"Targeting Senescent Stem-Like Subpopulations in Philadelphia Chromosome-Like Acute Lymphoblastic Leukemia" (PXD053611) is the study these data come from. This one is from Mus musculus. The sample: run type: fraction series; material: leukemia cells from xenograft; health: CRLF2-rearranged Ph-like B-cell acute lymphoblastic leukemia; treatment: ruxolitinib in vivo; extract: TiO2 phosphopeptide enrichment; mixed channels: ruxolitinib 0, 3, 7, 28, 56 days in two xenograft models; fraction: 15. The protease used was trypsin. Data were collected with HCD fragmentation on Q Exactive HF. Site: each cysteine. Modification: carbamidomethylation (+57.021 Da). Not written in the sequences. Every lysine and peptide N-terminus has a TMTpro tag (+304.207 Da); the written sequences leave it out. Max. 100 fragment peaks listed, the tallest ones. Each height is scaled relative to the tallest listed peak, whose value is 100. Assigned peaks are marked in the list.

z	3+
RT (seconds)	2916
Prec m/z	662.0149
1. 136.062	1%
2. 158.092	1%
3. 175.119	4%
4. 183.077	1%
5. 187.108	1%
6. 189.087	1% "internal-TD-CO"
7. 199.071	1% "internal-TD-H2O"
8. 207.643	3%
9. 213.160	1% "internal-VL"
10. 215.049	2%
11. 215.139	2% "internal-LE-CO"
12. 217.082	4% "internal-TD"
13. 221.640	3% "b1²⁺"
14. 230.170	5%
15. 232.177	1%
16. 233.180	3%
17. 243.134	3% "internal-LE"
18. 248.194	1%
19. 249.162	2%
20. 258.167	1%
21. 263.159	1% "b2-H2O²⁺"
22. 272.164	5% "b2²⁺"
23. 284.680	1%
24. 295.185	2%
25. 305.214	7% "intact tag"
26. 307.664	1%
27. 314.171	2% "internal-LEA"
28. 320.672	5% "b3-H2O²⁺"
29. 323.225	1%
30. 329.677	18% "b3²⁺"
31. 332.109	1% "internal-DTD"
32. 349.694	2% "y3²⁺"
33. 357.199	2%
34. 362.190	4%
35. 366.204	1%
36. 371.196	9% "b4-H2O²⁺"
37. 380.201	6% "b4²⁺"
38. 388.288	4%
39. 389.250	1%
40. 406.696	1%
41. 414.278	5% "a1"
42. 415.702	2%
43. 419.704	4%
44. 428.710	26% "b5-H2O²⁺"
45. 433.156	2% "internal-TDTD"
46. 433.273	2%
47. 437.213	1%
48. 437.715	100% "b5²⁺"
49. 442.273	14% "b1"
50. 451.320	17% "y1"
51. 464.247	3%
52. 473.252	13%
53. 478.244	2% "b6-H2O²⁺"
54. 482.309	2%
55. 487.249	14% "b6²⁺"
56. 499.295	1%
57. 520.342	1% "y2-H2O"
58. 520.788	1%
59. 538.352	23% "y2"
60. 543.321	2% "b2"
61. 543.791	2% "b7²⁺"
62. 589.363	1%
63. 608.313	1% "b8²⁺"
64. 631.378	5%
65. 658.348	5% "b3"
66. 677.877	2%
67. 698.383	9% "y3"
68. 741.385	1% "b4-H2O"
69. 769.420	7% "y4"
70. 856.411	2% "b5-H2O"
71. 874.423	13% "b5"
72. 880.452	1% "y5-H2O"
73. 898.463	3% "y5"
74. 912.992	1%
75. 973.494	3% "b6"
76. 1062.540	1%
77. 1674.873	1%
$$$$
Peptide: HTDTDVLEACSK
Confidence: 99%
Elemental formula: C71[13C]14H140N18[15N]4O29S | Calculated mass: 1983.0228 Da | Mass error: +0.0 ppm | Matched intensity: 79% | Backbone bonds with an ion: 11 of 11 | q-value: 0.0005 | Species: Mus musculus | Precursor neutral mass: 1983.023 Da | Order taken from the database: none